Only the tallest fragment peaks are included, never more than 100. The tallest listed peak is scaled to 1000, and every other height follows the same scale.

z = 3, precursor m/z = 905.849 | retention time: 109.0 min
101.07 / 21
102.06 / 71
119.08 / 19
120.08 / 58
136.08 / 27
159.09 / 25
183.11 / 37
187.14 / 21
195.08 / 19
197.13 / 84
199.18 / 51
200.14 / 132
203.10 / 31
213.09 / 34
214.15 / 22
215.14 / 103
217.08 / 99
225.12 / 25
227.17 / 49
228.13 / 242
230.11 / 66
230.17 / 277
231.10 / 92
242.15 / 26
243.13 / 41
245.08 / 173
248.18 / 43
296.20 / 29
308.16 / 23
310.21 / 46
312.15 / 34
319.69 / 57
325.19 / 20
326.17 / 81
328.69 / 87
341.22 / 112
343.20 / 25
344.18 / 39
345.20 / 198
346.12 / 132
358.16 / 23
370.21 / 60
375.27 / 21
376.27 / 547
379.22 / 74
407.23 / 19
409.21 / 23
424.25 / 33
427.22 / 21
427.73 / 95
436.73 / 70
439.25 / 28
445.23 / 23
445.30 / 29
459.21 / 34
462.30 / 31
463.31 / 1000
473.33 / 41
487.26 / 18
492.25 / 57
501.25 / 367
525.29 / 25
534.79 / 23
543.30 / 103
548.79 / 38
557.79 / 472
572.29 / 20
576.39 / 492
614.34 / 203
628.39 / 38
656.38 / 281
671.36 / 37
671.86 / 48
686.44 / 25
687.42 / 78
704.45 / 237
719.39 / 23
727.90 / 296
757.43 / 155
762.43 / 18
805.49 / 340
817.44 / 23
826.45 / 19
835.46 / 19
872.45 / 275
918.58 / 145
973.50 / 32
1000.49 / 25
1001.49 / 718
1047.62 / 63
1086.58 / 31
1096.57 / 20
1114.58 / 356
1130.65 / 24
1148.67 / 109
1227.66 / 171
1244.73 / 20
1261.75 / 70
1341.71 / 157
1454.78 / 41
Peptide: (tmt)-DPTLTDELLNILTELTQLSK(tmt)
Probability: 0.99
Modifications: a TMT 6/10/11-plex tag on the N-terminus and a TMT 6/10/11-plex tag on K20; Chemical formula: C115[13C]8H209N25[15N]2O40; Intensity explained: 74%; Species: Mus musculus; Precursor neutral mass: 2714.525 Da; Residues the ladder does not order: P2-T3
Matched peaks: immonium Q at 101.07, immonium E at 102.06, int. TL-CO at 187.14, int. TL-H2O at 197.13, int. LL-CO at 199.18, int. LN-CO at 200.14, int. TE-CO at 203.10, int. TE-H2O at 213.09, int. QL-CO at 214.15, int. TL at 215.14, int. TD at 217.08, int. EL-H2O at 225.12, int. LL at 227.17, int. LN at 228.13, int. TQ at 230.11, whole tag at 230.17, int. TE at 231.10, int. QL at 242.15, int. EL at 243.13, int. DE at 245.08, int. LTQ-H2O at 325.19, int. LTE-H2O at 326.17, int. LLN at 341.22, int. LTQ at 343.20, int. LTE at 344.18, b1 at 345.20, int. TDE at 346.12, int. DEL at 358.16, y1 at 376.27, int. TELT at 445.23, y2-H2O at 445.30, int. LTDE at 459.21, y2 at 463.31, b3-H2O at 525.29, b3 at 543.30, y3 at 576.39, a4 at 628.39, b4 at 656.38, y4-H2O at 686.44, y4-NH3 at 687.42, y4 at 704.45, b5 at 757.43, y5 at 805.49, b6 at 872.45, y6 at 918.58, a7 at 973.50, b7 at 1001.49, y7 at 1047.62, a8 at 1086.58, b8-H2O at 1096.57, b8 at 1114.58, y8-H2O at 1130.65, y8 at 1148.67, b9 at 1227.66, y9-NH3 at 1244.73, y9 at 1261.75, b10 at 1341.71, b11 at 1454.78

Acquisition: Species sampled: Mus musculus. Experimental condition: material: CD4+ T cell blasts; extract: streptavidin affinity purification; mixed: p110δ-AviTag vs control pull-down, unstimulated vs TCR-stimulated. The enzyme used for digestion was trypsin. Which instrument and fragmentation? Q Exactive Plus and HCD.